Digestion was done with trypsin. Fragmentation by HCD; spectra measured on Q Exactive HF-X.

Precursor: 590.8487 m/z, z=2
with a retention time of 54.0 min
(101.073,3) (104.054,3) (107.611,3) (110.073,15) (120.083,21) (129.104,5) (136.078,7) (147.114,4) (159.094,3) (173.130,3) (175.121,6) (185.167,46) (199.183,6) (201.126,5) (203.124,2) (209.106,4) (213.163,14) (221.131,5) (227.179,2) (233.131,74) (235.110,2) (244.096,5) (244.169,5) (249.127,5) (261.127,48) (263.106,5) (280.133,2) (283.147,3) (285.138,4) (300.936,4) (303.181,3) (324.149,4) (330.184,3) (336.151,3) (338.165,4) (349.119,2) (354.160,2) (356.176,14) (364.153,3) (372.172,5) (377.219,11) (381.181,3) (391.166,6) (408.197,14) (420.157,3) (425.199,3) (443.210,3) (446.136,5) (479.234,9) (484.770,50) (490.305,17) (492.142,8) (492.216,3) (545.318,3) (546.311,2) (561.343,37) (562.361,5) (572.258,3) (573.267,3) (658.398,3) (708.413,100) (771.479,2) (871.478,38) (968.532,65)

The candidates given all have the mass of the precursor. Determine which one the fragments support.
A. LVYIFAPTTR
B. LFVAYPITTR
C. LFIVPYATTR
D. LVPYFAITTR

It is D, LVPYFAITTR. b and y ions matched: 5 for A, 3 for B, 2 for C and 9 for D.

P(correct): 99%
Assignments:
  708.413 y6
  233.131 int. PY-CO
  968.532 y8
  484.770 y8²⁺
  261.127 int. PY
  185.167 a2
  871.478 y7
  561.343 y5
  120.083 imm F
  490.305 y4
  408.197 int. PYF
  213.163 b2
  377.219 y3
  479.234 int. PYFA
  136.078 imm Y
  175.121 y1